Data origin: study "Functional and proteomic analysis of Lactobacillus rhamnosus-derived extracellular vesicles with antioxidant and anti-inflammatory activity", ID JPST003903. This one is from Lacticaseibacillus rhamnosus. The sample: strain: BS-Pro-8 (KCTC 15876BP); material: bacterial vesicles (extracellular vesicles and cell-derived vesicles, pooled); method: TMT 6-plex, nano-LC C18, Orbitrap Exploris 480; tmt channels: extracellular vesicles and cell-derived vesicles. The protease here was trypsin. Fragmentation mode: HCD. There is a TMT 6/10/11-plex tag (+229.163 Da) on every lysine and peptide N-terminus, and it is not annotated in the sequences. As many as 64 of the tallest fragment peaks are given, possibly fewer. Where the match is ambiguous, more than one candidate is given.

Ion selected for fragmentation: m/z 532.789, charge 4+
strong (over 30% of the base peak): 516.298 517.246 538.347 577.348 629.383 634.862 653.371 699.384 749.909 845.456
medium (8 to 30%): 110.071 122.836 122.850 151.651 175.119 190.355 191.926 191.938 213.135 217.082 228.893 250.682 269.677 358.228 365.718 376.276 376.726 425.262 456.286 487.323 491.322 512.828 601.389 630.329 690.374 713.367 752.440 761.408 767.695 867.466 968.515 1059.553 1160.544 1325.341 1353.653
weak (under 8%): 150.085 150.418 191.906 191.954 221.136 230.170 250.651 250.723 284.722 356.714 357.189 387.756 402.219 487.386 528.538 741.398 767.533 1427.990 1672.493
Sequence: DGDITEDELHRLEK
ID confidence: 99%
PTMs: only the fixed ones | Calculated monoisotopic mass: 2127.1214 Da | Matched intensity: 35% | Cleavages seen: 10 of 13 | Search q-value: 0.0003 | From protein: Ribosome-recycling factor (frr, A0A508Z4T9) | Taxon: Lacticaseibacillus rhamnosus | Measured neutral mass: 2127.127 Da
Fragment annotation: 110.071 H immonium, 230.170 whole tag, 376.276 y1, 387.756 y4^2+, 402.219 b2, 456.286 y5^2+, 512.828 y6^2+, 517.246 b3, 577.348 y7^2+, 630.329 b4, 634.862 y8^2+, 690.374 y9-18^2+, 699.384 y9^2+, 713.367 b5-18, 741.398 y10-17^2+, 749.909 y10^2+
Looks chimeric with: QTGLTDVDIHIR [z=3] - 175.119 y1, 425.262 y3, 516.298 b3, 538.347 y4, 629.383 b4, 653.371 y5, 752.440 y6, 845.456 b6, 867.466 y7, 968.515 y8, 1059.553 b8